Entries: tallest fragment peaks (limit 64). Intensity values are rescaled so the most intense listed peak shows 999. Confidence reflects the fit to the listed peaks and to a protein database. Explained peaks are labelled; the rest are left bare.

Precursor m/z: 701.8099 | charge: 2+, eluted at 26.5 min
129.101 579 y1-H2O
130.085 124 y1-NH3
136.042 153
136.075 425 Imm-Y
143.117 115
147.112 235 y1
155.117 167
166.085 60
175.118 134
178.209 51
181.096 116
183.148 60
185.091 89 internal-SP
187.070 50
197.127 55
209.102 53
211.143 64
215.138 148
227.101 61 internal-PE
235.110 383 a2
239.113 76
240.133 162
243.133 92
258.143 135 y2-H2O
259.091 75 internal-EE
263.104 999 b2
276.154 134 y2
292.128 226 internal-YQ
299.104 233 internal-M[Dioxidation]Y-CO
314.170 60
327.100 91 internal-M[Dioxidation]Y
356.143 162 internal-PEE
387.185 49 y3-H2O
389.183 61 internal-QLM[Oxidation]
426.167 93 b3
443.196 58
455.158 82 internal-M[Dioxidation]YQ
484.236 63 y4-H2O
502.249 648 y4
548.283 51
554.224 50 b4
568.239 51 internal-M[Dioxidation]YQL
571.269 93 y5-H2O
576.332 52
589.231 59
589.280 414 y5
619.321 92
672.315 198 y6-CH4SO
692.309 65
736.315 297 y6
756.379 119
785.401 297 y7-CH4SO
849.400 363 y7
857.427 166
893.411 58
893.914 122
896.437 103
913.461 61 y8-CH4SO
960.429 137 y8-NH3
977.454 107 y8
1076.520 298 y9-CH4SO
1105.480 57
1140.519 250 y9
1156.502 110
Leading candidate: VM[Dioxidation]YQLM[Oxidation]SPEEK
How sure: 0.85
Theoretical neutral mass: 1401.6156 Da
Mass error: -7.4 ppm
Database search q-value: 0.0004
Organism: Flavobacterium johnsoniae
Precursor neutral mass: 1401.605 Da
Residues the ladder does not order: V1-M2, P8-E9

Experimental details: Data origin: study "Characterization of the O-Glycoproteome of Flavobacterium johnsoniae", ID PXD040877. Species sampled: Flavobacterium johnsoniae UW101. The sample: strain: UW101; material: soluble fraction; extract: SDS-PAGE gel bands, trypsin digest. The proteins had been digested by trypsin. Spectrometer: Orbitrap Fusion Lumos.